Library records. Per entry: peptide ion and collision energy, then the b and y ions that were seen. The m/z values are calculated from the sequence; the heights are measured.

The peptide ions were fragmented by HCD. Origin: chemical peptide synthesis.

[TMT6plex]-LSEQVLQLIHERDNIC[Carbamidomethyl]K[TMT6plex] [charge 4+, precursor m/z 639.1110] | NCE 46
[1027.599,40] b7
[899.540,100] b6
[884.490,30] y12++
[878.460,60] y5
[827.948,50] y11++
[786.456,420] b5
[763.919,70] y10++
[763.433,90] y4
[707.377,120] y9++
[687.387,1000] b4
[650.835,200] y8++
[649.390,60] y3
[582.306,100] y7++
[559.329,690] b3
[536.306,200] y2
[517.784,80] y6++
[434.226,30] y8+++
[430.286,290] b2
[376.276,250] y1
[343.254,300] b1

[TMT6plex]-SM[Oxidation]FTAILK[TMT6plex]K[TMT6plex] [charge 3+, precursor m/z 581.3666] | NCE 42
[1131.786,60] y6
[1030.739,140] y5
[959.702,110] y4
[896.475,40] b6
[846.618,310] y3
[783.391,80] b5
[733.534,250] y2
[712.354,60] b4
[683.912,90] b8++
[639.931,330] y7++
[566.397,270] y6++
[515.873,1000] y5++
[480.355,240] y4++
[464.238,80] b2
[423.812,250] y3++
[376.276,750] y1
[367.270,100] y2++
[317.202,430] b1

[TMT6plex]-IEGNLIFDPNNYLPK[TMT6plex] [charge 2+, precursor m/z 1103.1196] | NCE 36
[1131.625,200] b8
[1074.615,100] y7
[1016.598,60] b7
[869.529,140] b6
[863.519,10] y5
[756.445,200] b5
[749.476,20] y4
[643.361,170] b4
[586.413,90] y3
[529.318,40] b3
[473.328,1000] y2
[472.297,120] b2
[376.276,90] y1
[343.254,110] b1

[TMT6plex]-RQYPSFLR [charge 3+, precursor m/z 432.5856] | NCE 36
[1008.546,60] b6
[910.478,120] y7
[861.478,110] b5
[782.420,160] y6
[677.393,40] b3
[619.356,1000] y5
[561.319,130] b7++
[522.303,600] y4
[514.330,30] b2
[504.777,320] b6++
[435.271,200] y3
[431.243,540] b5++
[387.727,70] b4++
[386.271,260] b1
[339.200,120] b3++
[310.182,140] y5++
[288.203,80] y2
[257.669,230] b2++
[193.639,240] b1++
[175.119,800] y1

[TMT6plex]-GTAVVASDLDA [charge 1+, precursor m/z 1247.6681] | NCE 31
[1158.620,310] b10
[1043.593,160] b9
[930.509,630] b8
[815.482,190] b7
[728.450,490] b6
[657.413,810] b5
[558.345,1000] b4
[459.276,460] b3
[388.239,130] b2
[287.192,40] b1

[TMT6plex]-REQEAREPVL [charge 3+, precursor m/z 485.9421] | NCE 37
[941.505,182] y8
[813.446,182] y7
[684.404,455] y6
[662.862,182] b9++
[613.328,273] b8++
[564.802,273] b7++
[535.777,91] y9++
[515.314,364] b2
[500.280,364] b6++
[422.230,364] b5++
[386.711,636] b4++
[328.223,273] y3
[322.190,182] b3++
[258.161,364] b2++
[231.170,91] y2
[193.639,273] b1++
[132.102,1000] y1

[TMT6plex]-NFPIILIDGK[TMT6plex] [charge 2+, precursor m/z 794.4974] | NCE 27
[1155.698,350] b8
[1097.713,370] y8
[1040.671,60] b7
[1000.660,20] y7
[927.586,80] b6
[887.576,100] y6
[814.502,170] b5
[774.492,170] y5
[701.418,100] b4
[661.408,120] y4
[622.894,50] y9++
[588.334,20] b3
[548.324,170] y3
[491.282,670] b2
[433.297,1000] y2
[376.276,30] y1
[344.213,240] b1